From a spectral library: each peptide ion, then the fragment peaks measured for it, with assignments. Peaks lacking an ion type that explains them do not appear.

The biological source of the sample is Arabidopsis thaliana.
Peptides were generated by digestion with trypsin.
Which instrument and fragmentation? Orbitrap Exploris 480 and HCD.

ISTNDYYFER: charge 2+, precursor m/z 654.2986
120.081 100 F immonium
136.076 44 Y immonium
173.129 17 a2
175.119 22 y1
201.124 13 b2
451.231 11 y3
614.295 23 y4
777.357 32 y5
892.385 22 y6
1006.429 21 y7
1107.479 30 y8
1194.507 40 y9
Assignment confidence: 99%